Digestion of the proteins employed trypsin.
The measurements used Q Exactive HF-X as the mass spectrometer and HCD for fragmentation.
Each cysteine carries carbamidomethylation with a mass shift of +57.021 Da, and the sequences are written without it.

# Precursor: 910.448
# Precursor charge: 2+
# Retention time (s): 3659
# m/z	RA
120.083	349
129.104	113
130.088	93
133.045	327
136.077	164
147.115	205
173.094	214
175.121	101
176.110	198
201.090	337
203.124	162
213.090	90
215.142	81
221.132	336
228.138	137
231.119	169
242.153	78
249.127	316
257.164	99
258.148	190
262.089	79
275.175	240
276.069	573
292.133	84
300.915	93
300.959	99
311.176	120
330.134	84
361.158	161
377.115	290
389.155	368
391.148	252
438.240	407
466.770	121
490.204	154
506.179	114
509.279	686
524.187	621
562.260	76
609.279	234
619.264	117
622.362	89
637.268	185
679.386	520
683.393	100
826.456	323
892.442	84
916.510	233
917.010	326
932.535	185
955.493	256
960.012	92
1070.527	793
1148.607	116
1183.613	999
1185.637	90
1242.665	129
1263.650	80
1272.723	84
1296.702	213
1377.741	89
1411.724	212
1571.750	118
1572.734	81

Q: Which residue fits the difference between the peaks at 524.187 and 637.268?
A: Gap: 113.081 | Match: leucine or isoleucine (L/I) | Residue mass: 113.084

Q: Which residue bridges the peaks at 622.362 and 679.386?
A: The gap comes to 57.024. The residue that fits is glycine (G), residue mass 57.021.

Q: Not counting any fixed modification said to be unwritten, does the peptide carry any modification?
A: Nope.

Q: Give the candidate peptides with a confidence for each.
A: FTCDILDEFGIAYQK
Confidence in the match: 99%
Could also be: -

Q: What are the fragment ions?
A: 1183.613: y10; 1070.527: y9; 509.279: y4; 524.187: b4; 276.069: internal CD; 679.386: y6; 438.240: y3; 389.155: internal CDI; 120.083: imm(F); 221.132: a2; 133.045: imm(C(cam)); 826.456: y7; 249.127: b2; 377.115: internal TCD; 955.493: y8; 391.148: b3-H2O; 275.175: y2; 609.279: a5; 1296.702: y11; 1411.724: y12; 147.115: y1; 258.148: y2-NH3; 637.268: b5; 231.119: b2-H2O; 136.077: imm(Y); 490.204: internal TCDI; 1571.750: y13; 619.264: b5-H2O; 506.179: b4-H2O; 129.104: y1-H2O; 257.164: y2-H2O; 130.088: y1-NH3; 622.362: y5; 292.133: internal YQ; 262.089: internal TC; 242.153: internal GIA

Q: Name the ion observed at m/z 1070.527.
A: mz=1070.527; ion=y9; description=the last 9 residues (DEFGIAYQK), charge 1+

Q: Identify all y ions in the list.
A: y1, y2, y3, y4, y5, y6, y7, y8, y9, y10, y11, y12 and y13.

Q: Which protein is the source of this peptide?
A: N5-carboxyaminoimidazole ribonucleotide mutase (purE, A0AAW9JYD0, Carnobacterium maltaromaticum), residues 20 to 34.

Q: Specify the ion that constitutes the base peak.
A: Identity of m/z 1183.613: y10 - the last 10 residues (LDEFGIAYQK), charge 1+.